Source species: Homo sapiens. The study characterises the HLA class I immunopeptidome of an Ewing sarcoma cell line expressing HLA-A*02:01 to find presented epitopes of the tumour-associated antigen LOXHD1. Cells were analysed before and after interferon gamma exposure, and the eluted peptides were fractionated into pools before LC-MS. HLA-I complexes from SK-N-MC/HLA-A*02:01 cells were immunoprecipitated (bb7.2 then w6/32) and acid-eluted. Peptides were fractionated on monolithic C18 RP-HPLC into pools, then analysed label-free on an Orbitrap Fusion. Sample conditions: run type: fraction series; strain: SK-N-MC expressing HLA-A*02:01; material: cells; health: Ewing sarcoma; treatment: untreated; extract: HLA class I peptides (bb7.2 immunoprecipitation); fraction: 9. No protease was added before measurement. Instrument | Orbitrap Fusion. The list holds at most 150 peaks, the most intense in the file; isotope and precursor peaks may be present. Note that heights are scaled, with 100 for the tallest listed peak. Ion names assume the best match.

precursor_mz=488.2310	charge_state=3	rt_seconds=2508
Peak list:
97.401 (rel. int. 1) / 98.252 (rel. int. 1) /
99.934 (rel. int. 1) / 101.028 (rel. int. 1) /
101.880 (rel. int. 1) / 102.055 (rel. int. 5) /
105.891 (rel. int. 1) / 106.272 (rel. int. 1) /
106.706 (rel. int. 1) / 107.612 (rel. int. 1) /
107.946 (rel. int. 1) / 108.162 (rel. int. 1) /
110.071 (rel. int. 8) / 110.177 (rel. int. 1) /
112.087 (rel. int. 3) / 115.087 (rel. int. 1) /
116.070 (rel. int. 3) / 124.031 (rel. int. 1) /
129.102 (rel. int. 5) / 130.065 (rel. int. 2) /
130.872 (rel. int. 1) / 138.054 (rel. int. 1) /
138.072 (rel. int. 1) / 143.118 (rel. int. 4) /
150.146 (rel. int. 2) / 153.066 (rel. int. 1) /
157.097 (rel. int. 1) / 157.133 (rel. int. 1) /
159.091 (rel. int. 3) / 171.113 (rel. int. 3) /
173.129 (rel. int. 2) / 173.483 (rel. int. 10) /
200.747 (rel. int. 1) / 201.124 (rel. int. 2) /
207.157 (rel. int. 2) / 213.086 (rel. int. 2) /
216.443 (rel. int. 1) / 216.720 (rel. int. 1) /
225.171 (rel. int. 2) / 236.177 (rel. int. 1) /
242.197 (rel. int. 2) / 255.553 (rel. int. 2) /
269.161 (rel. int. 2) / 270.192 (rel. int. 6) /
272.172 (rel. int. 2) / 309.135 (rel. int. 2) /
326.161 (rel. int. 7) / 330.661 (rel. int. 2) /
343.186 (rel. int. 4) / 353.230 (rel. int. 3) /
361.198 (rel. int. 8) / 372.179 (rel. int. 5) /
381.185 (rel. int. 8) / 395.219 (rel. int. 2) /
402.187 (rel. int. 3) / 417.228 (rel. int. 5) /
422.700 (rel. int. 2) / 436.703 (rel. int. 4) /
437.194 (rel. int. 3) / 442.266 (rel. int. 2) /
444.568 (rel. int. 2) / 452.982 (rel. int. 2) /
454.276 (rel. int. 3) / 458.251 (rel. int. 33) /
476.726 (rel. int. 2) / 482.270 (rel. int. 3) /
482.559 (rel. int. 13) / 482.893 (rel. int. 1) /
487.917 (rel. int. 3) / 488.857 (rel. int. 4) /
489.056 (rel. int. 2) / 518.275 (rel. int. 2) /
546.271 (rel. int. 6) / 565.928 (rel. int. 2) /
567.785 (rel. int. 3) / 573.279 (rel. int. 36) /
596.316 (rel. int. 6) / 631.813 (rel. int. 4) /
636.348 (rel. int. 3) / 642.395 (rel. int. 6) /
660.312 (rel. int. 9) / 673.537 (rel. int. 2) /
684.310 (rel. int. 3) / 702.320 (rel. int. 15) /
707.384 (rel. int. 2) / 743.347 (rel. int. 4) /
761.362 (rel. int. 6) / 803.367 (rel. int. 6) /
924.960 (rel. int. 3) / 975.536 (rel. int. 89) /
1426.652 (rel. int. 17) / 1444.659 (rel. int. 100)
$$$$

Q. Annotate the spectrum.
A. 573.279 is y4; 458.251 is y3; 702.320 is y5; 482.559 is p-NH3³⁺; 660.312 is b5; 381.185 is b6²⁺; 270.192 is b2; 803.367 is y6; 596.316 is b5-CH4SO; 761.362 is b6; 546.271 is b4; 417.228 is b3; 372.179 is b6-H2O²⁺; 102.055 is imm. E; 743.347 is b6-H2O; 436.703 is b7-H2O²⁺; 159.091 is imm. W; 684.310 is y5-H2O; 402.187 is y6²⁺; 112.087 is imm. R-NH3; 437.194 is b7-NH3²⁺; 482.270 is b4-CH4SO; 353.230 is b3-CH4SO; 116.070 is y1; 242.197 is a2; 272.172 is y2; 330.661 is b5²⁺; 518.275 is a4; 482.893 is p-NH3³⁺ 13C

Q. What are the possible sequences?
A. RLM[+15.9949]ENTEDWRP [very strong]